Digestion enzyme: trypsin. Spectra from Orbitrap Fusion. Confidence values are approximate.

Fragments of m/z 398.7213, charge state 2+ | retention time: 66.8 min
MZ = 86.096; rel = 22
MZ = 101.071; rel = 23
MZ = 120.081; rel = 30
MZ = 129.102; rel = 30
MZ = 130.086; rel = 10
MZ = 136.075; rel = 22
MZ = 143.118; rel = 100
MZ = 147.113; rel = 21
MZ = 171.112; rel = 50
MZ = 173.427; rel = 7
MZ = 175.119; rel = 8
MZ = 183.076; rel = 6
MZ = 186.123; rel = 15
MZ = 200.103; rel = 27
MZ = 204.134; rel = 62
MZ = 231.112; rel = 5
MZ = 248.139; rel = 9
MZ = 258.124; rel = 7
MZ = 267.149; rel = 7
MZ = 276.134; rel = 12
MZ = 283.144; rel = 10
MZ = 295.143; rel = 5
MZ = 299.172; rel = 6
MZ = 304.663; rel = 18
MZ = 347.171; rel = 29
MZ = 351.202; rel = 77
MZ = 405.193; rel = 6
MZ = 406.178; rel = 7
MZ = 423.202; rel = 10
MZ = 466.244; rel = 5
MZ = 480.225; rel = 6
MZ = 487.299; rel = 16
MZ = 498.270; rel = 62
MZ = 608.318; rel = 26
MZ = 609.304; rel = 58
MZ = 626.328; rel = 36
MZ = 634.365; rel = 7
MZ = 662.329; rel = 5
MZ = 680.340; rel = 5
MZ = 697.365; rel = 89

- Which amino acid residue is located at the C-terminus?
  Lysine, K.

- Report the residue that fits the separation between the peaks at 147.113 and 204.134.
  Gap of 57.021 observed, consistent with residue mass 57.021 for glycine (G).

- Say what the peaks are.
  immonium Q (101.071) | immonium F (120.081) | y1-H2O (129.102) | y1-NH3 (130.086) | a2 (143.118) | y1 (147.113) | b2 (171.112) | y2-H2O (186.123) | internal-AQ (200.103) | y2 (204.134) | internal-QF-CO (248.139) | internal-FF-CO (267.149) | internal-QF (276.134) | internal-FF (295.143) | b3 (299.172) | internal-AQF (347.171) | y3 (351.202) | internal-QFF (423.202) | internal-QFFG (480.225) | y4 (498.270) | y5-NH3 (609.304) | y5 (626.328) | y6-NH3 (680.340) | y6 (697.365)

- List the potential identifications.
  VAQFFGK
Chance of being right: 0.99

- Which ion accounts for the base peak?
  The annotation at m/z 143.118 is a2, which stands for the first 2 residues (VA), charge 1+, minus CO.